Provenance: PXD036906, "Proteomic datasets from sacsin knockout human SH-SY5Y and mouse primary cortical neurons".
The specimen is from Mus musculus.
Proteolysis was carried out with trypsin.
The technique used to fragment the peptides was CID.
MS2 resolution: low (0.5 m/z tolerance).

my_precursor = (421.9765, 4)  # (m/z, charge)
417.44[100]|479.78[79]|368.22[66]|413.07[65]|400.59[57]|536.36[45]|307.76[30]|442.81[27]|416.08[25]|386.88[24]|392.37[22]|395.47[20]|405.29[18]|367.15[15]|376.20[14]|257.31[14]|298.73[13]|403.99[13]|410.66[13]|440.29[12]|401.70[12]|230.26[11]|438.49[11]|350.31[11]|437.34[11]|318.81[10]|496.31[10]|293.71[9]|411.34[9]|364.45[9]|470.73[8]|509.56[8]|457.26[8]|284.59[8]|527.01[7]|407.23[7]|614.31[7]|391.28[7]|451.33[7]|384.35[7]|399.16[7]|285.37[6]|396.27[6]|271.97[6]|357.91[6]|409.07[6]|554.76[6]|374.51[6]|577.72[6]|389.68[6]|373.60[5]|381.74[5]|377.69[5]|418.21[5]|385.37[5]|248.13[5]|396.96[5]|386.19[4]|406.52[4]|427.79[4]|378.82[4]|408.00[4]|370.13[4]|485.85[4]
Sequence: (tmt)-HSC(cam)LGEGTTHK(tmt) - firm
Molecular formula: C65[13C]8H119N19[15N]2O22S | Calculated monoisotopic mass: 1683.8768 Da | Error: +0.0 ppm | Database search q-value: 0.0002
Peak assignments:
y2^2: 257.31
b3^2 or y3^2: 307.76
b4^2: 364.45
b1: 367.15
y1: 376.20
y5^2: 386.88
p-H2O^4: 417.44
y7^2: 479.78
y2-NH3: 496.31
y8^2 or b8^2: 536.36